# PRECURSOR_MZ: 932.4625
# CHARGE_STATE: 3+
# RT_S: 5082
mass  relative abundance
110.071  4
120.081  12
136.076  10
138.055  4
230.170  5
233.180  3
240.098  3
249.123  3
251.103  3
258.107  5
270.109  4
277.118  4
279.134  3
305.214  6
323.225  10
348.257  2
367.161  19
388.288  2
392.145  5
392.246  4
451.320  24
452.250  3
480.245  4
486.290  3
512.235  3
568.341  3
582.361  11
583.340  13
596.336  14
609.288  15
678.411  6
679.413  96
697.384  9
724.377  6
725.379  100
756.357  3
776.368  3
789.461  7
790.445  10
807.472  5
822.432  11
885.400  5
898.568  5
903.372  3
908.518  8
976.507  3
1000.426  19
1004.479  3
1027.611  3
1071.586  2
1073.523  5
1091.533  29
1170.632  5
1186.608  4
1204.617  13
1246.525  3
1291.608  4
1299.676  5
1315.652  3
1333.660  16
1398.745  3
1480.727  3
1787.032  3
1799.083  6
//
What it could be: {"(+304.21)-SGFEPPGDIEFEDYTQPMK(+304.21)": "confident, 99%"}
Mods: a TMTpro tag on the N-terminus and a TMTpro tag on K19
Chemical formula: C114[13C]14H189N23[15N]4O40S
Mass error: -0.0 ppm
Bond coverage: 16 of 18
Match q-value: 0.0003
Source protein: Formin-binding protein 1 (Fnbp1, Q8R511)
Taxon: Rattus norvegicus
Observed mass: 2794.366 Da
Stretches of unproven order: G2-F3, P6-G7
Ion assignments:
451.320,y_1
582.361,y_2
679.413,y_3
807.472,y_4
908.518,y_5
1071.586,y_6
1186.608,y_7
1315.652,y_8
392.246,b_1
596.336,b_3
725.379,b_4
822.432,b_5
976.507,b_7
1091.533,b_8
1204.617,b_9
1333.660,b_10
1480.727,b_11
789.461,y_4-H2O
790.445,y_4-NH3
1073.523,b_8-H2O
568.341,a_3
697.384,a_4
249.123,int. FE-CO
270.109,int. PGD
277.118,int. FE
367.161,int. PPGD
392.145,int. FED
480.245,int. PPGDI
512.235,int. PGDIE
609.288,int. PPGDIE
120.081,imm. F
136.076,imm. Y
305.214,whole tag

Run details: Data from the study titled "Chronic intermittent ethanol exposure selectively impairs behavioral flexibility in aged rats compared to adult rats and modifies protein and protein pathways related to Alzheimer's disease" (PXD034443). The specimen is from Rattus norvegicus. The sample: material: hippocampus; time: aged (70 weeks old at start); tmt mix: ethanol gavage and water gavage rats; fraction: 18. Enzyme used for proteolysis: trypsin. The measurements were made on Q Exactive HF.